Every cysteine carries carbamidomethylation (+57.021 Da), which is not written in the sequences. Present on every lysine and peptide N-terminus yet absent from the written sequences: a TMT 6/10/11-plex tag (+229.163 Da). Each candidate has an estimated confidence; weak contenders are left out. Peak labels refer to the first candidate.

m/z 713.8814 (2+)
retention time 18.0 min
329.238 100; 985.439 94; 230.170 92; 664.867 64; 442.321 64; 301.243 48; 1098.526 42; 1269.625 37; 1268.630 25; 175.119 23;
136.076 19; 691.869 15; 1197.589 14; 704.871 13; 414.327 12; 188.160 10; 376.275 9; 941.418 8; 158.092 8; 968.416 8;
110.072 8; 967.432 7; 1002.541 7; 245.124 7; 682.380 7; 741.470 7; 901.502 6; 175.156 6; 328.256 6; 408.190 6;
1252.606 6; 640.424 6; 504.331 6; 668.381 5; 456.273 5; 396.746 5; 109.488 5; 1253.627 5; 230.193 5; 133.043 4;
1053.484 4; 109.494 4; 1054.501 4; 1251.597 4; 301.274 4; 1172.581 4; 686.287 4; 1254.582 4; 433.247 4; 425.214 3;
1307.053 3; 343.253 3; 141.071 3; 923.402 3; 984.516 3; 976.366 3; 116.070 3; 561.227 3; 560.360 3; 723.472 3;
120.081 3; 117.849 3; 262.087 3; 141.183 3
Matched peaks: 175.119 -> y(1) +R, 425.214 -> y(3) +YS, 686.287 -> y(5) +CT, 985.439 -> y(8) +PTT, 1098.526 -> y(9) +I, 329.238 -> b(1) +V, 442.321 -> b(2) +I, 640.424 -> b(4) +PT, 741.470 -> b(5) +T, 901.502 -> b(6) +C, 1002.541 -> b(7) +T, 158.092 -> y(1)-NH3, 245.124 -> y(2)-NH3, 408.190 -> y(3)-NH3, 967.432 -> y(8)-H2O, 968.416 -> y(8)-NH3, 301.243 -> a(1), 414.327 -> a(2), 704.871 -> parent-H2O++, 262.087 -> internal-TC, 133.043 -> imm C(cam), 136.076 -> imm Y, 230.170 -> intact tag
Call: VIPTTCTYSR
Confidence: very high, 99%
Other candidates: -
Molecular formula: C59[13C]4H104N15[15N]O19S; Calculated monoisotopic mass: 1425.7489 Da; Precursor mass error: -0.5 ppm; Bonds covered: 7 of 9; Measured neutral mass: 1425.748 Da; Order taken from the database: P3-T4, Y8-S9

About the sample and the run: The material is from Gallus gallus. Sample conditions: strain: specific-pathogen-free chicken; material: bursa of Fabricius; fraction: 5. Peptides were produced with trypsin as the protease. Instrument = Q Exactive Plus; fragmentation = HCD.